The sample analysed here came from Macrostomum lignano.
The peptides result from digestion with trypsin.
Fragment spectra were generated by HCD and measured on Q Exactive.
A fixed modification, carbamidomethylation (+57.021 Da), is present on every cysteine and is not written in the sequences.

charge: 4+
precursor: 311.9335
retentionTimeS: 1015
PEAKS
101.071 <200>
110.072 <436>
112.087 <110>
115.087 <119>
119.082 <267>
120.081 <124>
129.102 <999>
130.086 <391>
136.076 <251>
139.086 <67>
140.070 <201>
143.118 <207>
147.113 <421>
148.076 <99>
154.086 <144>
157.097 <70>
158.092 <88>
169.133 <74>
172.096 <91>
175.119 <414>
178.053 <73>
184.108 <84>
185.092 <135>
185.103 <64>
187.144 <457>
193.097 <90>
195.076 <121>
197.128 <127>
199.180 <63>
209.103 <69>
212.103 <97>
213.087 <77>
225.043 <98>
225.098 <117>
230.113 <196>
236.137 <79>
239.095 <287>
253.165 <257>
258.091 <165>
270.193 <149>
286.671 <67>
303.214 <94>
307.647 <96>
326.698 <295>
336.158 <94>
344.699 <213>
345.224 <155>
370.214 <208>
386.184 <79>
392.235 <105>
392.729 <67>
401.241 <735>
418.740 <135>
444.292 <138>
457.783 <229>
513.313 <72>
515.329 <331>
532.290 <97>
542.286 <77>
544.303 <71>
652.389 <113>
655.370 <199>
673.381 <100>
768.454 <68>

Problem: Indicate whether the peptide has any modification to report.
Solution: No reportable modification.

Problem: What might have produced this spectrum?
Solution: TQTIIRPCKK - 99%

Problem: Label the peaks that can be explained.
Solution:
129.10  y1-H2O
401.24  y6 2+
147.11  y1
130.09  y1-NH3
457.78  y7 2+
344.70  y5 2+
101.07  Q immonium
230.11  b2
112.09  R-NH3 immonium
532.29  y4
212.10  b2-H2O
386.18  int PCK
213.09  b2-NH3
542.29  int RPCK
286.67  y9 4+
392.73  y6-NH3 2+